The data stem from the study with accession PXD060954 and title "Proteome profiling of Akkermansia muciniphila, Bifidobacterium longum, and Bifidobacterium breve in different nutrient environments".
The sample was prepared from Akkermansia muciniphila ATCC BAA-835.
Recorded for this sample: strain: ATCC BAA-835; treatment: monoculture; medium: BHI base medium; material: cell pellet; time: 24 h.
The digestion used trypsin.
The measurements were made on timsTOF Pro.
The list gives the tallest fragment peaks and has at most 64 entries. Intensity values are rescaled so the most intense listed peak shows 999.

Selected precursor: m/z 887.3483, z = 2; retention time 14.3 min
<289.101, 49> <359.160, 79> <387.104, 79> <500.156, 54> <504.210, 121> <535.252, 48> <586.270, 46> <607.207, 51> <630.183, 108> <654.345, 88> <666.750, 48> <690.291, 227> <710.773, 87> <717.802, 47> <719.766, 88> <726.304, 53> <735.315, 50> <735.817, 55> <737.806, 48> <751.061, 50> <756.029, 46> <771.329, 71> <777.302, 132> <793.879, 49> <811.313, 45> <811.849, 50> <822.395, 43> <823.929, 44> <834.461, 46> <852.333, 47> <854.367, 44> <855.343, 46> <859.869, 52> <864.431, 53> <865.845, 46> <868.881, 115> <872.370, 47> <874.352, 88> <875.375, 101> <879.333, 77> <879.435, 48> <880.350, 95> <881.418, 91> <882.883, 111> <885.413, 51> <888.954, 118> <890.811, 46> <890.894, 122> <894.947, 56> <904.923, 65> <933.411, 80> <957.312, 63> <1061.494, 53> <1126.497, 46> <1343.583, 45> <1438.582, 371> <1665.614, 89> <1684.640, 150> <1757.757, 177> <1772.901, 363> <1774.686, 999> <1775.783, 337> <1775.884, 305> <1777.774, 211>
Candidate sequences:
1. GYDPAWKDPNM(ox)DMM(ox)A	0.40
2. GYDPAWKDPNM(ox)DM(ox)MA	0.40
3. GYDPAWKDPNMDM(ox)M(ox)A	0.15
The doubt is over which residue is modified.
Protein match: XRE family transcriptional regulator (Amuc_0572, B2UPD2)
Residues: 95-109
Assigned peaks, taking the likeliest candidate: 630.183: y(5), 1438.582: y(12), 777.302: y(13)²⁺, 504.210: b(5), 690.291: b(6), 933.411: b(8), 1684.640: b(14), 1126.497: b(10)-H2O